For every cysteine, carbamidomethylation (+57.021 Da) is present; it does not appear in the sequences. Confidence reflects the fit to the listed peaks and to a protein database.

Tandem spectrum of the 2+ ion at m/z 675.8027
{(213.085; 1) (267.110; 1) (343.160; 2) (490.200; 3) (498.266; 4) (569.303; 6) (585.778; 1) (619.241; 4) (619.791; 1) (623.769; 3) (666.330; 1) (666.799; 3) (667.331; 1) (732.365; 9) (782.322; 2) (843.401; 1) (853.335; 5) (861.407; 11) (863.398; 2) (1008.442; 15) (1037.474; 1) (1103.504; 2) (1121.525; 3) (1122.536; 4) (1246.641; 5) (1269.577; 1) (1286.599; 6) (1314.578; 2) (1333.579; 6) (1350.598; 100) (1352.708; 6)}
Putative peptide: NDLM[Oxidation]EYAK[hydroxyisobutyryl]QH
Estimated probability: 90%
Could also be: none
Mods: oxidation on M4 and hydroxyisobutyrylation on K8
Formula: C57H87N15O21S
Calculated monoisotopic mass: 1349.5922 Da
Error: -1.0 ppm
Protein: Argininosuccinate synthase (Ass1, P16460)
Location: 158-167
Organism: Mus musculus
Observed mass: 1349.591 Da
Order not fixed by the main ion series: N1-D2, K8-H10
Peak annotations:
- 498.266: y3
- 569.303: y4
- 732.365: y5
- 861.407: y6
- 1008.442: y7
- 1121.525: y8
- 343.160: b3
- 490.200: b4
- 619.241: b5
- 853.335: b7
- 267.110: y2-17
- 843.401: y6-18
- 666.799: precursor-18(2+)
- 1350.598: precursor
- 1122.536: y8 M+1

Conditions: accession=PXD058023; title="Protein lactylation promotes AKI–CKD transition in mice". The sample derives from Mus musculus. Proteolytic enzyme: trypsin. Which instrument? timsTOF Pro. Peaks come from MaxQuant's processed lists, in which most multiply charged fragments are given as 1+.